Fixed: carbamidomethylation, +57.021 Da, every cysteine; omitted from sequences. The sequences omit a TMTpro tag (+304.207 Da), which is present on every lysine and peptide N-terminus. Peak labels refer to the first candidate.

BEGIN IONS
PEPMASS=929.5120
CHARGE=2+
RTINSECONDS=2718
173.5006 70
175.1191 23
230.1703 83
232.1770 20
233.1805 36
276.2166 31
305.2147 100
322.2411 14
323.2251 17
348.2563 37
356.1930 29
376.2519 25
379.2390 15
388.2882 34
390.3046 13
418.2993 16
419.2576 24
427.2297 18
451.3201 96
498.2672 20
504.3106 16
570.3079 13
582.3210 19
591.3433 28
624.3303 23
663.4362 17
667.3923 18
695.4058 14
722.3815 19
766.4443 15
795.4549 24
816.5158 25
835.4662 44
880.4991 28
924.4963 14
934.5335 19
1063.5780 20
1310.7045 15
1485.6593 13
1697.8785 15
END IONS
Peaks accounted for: cleaved tag (305.2147), a1 (348.2563), b1 (376.2519), y1 (451.3201), b2 (504.3106), b3 (591.3433), y3 (667.3923), b4 (722.3815), y4 (795.4549), b5 (835.4662), y5 (924.4963), b6 (934.5335), b7 (1063.5780)
Peptide call: AQSMLVEQSEK - 99%
Chemical formula: C67[13C]14H138N16[15N]4O26S
Cleavages seen: 9 of 10
Protein: Dual serine/threonine and tyrosine protein kinase (Dstyk, Q6XUX2)
Organism: Rattus norvegicus

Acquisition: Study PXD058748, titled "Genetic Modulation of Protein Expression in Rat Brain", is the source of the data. Derived from Rattus norvegicus. Recorded for this sample: material: whole brain. Proteins were subjected to digestion with trypsin. How were the spectra acquired? On Orbitrap Fusion, using HCD.